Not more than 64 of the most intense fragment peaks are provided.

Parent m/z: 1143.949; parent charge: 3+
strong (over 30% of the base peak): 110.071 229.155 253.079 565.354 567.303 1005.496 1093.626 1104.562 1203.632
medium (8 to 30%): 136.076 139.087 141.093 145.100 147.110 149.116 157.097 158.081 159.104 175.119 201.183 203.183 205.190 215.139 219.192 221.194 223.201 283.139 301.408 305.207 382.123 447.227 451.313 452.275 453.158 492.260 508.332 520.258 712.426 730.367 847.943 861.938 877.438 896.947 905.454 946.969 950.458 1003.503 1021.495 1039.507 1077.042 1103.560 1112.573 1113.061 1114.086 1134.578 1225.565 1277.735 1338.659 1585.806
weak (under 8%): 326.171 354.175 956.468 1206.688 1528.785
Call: [+304.2054]-FDYFQVVPLDGHSTLEALPANVFGGK[+304.2054]
Probability correct: 99%
Chemical formula: C146[13C]14H241N37[15N]2O44
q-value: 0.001
Fragment annotation:
110.071 → immonium H
136.076 → immonium Y
215.139 → int TL
283.139 → int PAN
326.171 → int PLD
451.313 → y1
452.275 → b1
508.332 → y2
565.354 → y3
567.303 → b2
712.426 → y4
730.367 → b3
861.938 → b12^2
877.438 → b4
896.947 → b13-NH3^2
905.454 → b13^2
946.969 → b14-H2O^2
1003.503 → b15-H2O^2
1005.496 → b5
1077.042 → b16^2
1093.626 → y8
1103.560 → b17-H2O^2
1104.562 → b6
1112.573 → b17^2
1114.086 → y19^2
1203.632 → b7
1206.688 → y9
1277.735 → y10
1528.785 → b10
1585.806 → b11

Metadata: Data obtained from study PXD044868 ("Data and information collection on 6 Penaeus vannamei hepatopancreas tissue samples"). The material is from Penaeus vannamei. Recorded for this sample: material: hepatopancreas; treatment: white spot syndrome virus infection; time: 12 h post infection. The peptides come from proteins digested with trypsin. Spectra from Q Exactive HF.